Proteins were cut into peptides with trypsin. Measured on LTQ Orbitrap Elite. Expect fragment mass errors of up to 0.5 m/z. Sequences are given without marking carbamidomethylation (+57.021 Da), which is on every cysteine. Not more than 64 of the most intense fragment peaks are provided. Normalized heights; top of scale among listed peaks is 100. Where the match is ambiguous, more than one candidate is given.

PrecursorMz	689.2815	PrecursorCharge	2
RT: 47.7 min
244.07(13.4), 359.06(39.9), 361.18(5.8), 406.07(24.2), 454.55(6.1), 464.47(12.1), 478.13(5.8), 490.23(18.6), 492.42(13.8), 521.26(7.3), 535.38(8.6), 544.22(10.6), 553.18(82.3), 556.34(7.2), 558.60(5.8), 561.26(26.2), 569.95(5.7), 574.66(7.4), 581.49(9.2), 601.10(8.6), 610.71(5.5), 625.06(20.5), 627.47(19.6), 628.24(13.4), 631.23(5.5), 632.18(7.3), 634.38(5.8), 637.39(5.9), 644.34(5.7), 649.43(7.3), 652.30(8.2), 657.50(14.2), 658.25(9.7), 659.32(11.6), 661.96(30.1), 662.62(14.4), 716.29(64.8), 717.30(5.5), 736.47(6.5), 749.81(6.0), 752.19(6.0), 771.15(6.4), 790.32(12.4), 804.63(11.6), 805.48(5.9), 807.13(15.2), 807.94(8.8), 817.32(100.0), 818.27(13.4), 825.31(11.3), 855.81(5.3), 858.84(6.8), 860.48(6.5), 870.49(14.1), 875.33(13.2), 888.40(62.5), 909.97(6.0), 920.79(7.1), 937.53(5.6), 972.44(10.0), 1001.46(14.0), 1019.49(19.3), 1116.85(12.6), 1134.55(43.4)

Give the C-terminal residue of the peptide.
R, that is, arginine.

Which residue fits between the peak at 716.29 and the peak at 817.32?
The match is threonine (T): gap 101.03, residue mass 101.05.

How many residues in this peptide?
Residues: 11.

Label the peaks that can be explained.
y3 (406.07) | y4 (553.18) | y5 (716.29) | y6 (817.32) | y7 (888.40) | y8 (1019.49) | y9 (1134.55) | y10++ (632.18) | b2 (244.07) | b3 (359.06) | b4 (490.23) | b5 (561.26) | b6 (661.96) | b7 (825.31) | b8 (972.44) | y8-H2O (1001.46) | b5-NH3 (544.22) | b6-H2O (644.34) | b7-H2O (807.13) | y5 13C (717.30) | b7-H2O 13C (807.94) | y6 13C (818.27)

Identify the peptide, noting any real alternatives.
1. NEDMATYFCAR (0.99)

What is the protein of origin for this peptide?
Ig-like domain-containing protein (A0ABK0LEQ2, Rattus norvegicus), residues 123 to 133 (shared; other genes: 2).

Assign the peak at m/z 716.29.
That's y5 at m/z 716.29, in other words the last 5 residues (YFCAR), charge 1+.